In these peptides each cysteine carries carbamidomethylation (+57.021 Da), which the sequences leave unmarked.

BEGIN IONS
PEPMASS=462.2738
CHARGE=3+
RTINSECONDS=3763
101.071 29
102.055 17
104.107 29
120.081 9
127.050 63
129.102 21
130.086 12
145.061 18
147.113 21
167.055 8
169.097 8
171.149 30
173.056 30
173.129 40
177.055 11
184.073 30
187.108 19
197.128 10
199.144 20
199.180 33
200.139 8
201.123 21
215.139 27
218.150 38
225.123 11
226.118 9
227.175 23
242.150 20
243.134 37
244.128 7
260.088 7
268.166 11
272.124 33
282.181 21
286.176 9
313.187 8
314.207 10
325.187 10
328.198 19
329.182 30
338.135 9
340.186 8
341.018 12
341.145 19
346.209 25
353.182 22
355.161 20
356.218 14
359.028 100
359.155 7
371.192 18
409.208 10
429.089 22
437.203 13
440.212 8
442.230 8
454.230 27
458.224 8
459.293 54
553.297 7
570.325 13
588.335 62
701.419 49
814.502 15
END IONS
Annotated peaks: 147.113 (y1 +K) | 218.150 (y2 +A) | 346.209 (y3 +Q) | 459.293 (y4 +L) | 588.335 (y5 +E) | 701.419 (y6 +L) | 814.502 (y7 +L) | 173.056 (b2 +GD) | 272.124 (b3 +V) | 371.192 (b4 +V) | 458.224 (b5 +S) | 129.102 (y1-H2O) | 130.086 (y1-NH3) | 200.139 (y2-H2O) | 201.123 (y2-NH3) | 328.198 (y3-H2O) | 329.182 (y3-NH3) | 570.325 (y5-H2O) | 353.182 (b4-H2O) | 440.212 (b5-H2O) | 553.297 (b6-H2O) | 145.061 (a2) | 244.128 (a3) | 268.166 (int(VVS-H2O)) | 286.176 (int(VVS)) | 313.187 (int(LQA)) | 314.207 (int(SIL)) | 356.218 (int(LLE)) | 442.230 (int(ELQA)) | 101.071 (imm Q) | 102.055 (imm E)
Candidate: GDVVSILLELQAK (high)
Mass error: +1.6 ppm | Share of listed intensity explained: 47% | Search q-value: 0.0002 | Measured neutral mass: 1383.800 Da | Residues whose order the peaks leave open: G1-D2

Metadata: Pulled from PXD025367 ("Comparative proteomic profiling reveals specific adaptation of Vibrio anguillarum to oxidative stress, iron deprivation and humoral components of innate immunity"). Cultures in LB with 2% salt (LBs20) at 25°C harvested at several OD600 values or grown in M9va with salmon serum; pellet and secretome separated, bead homogenization, TCA precipitation, trypsin digestion, nanoLC-MS/MS on Ultimate 3000 with Q Exactive. Conditions of this sample: organism: Vibrio anguillarum. The enzyme used for digestion was trypsin. Which instrument and fragmentation? Q Exactive and HCD.